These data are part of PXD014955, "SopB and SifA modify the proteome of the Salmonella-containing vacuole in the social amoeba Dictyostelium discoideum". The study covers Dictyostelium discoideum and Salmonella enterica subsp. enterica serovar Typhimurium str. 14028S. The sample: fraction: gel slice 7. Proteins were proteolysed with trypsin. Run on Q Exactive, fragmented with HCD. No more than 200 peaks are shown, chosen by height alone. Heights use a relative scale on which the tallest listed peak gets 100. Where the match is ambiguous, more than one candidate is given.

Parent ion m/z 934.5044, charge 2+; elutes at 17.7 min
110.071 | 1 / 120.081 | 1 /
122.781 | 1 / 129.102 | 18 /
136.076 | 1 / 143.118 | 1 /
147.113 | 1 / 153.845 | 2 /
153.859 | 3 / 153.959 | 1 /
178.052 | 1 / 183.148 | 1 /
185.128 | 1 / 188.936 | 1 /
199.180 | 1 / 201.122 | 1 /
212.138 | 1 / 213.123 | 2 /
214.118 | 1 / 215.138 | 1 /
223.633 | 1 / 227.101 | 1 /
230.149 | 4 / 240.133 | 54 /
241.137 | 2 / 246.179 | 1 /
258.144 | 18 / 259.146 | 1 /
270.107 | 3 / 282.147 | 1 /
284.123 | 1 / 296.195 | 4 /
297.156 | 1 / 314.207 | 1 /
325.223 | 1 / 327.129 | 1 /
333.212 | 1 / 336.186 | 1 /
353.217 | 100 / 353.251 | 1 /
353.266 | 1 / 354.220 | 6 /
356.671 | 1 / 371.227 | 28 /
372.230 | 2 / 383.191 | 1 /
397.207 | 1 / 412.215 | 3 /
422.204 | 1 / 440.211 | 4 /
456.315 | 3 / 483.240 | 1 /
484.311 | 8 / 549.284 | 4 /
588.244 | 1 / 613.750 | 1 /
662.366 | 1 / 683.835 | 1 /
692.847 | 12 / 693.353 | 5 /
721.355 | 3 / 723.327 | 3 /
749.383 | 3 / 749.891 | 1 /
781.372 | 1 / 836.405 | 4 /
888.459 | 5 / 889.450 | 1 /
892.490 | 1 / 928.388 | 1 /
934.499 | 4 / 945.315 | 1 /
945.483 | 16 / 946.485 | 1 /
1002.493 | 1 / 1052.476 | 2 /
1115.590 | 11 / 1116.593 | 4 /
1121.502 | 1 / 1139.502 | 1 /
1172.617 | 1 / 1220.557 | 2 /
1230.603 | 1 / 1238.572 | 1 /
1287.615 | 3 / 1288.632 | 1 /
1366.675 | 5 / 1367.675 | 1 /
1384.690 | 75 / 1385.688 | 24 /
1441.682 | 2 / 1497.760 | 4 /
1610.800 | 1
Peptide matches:
- (cam)-VTLIPGDGIGPEISESVK (likely, 70%)
- something unlisted (long shot, 30%)
Observed mass: 1866.994 Da
Ions assigned:
| m/z | ion |
|---|---|
| 147.11 | y1 |
| 246.18 | y2 |
| 333.21 | y3 |
| 549.28 | y5 |
| 662.37 | y6 |
| 888.46 | y8 |
| 945.48 | y9 |
| 1115.59 | y11 |
| 1230.60 | y12 |
| 1384.69 | y14 |
| 692.85 | y14++ |
| 1497.76 | y15 |
| 749.38 | y15++ |
| 258.14 | b2 |
| 371.23 | b3 |
| 484.31 | b4 |
| 1366.68 | y14-H2O |
| 683.84 | y14-H2O++ |
| 240.13 | b2-H2O |
| 353.22 | b3-H2O |
| 129.10 | a1 |
| 230.15 | a2 |
| 456.32 | a4 |
| 934.50 | prec++ |
| 201.12 | internal IS |
| 215.14 | internal TL |
| 227.10 | internal PE |
| 270.11 | internal PGD |
| 284.12 | internal GPE |
| 327.13 | internal PGDG |
| 383.19 | internal IPGD |
| 397.21 | internal IGPE |
| 440.21 | internal PGDGI |
| 241.14 | b2-H2O isotope |
| 259.15 | b2 isotope |
| 354.22 | b3-H2O isotope |
| 372.23 | b3 isotope |
| 693.35 | y14++ isotope |
| 749.89 | y15++ isotope |
| 946.49 | y9 isotope |
| 1116.59 | y11 isotope |
| 1367.68 | y14-H2O isotope |
| 1385.69 | y14 isotope |